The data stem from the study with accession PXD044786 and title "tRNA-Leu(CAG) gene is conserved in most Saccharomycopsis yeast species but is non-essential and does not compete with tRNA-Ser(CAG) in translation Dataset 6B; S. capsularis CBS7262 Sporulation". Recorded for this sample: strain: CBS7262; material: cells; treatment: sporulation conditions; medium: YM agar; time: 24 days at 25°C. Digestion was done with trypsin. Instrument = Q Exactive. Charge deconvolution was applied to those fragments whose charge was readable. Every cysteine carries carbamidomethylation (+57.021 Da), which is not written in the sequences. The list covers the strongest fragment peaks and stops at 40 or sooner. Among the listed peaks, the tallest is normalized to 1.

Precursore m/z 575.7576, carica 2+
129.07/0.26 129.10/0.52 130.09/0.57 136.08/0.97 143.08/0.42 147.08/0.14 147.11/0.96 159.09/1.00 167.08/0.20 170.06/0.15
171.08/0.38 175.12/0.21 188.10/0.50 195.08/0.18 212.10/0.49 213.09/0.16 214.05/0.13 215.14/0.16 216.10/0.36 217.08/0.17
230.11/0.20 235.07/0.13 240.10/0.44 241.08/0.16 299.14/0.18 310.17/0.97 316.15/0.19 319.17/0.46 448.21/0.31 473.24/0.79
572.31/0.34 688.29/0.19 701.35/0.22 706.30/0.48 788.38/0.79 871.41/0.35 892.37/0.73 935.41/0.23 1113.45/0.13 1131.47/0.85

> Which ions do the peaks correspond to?
ion	m/z
y1 +K	147.11
y2 +Y	310.17
y3 +Y	473.24
y4 +V	572.31
y5 +E	701.35
y6 +S	788.38
y7 +M(+15.99)	935.41
b2 +NT	216.10
y1-H2O	129.10
y1-NH3	130.09
b3-CH4SO	299.14
a2	188.10
internal SE	217.08
internal M(+15.99)S	235.07
Imm-Y	136.08

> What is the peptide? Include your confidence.
NTM(+15.99)SEVYYK, probability 99%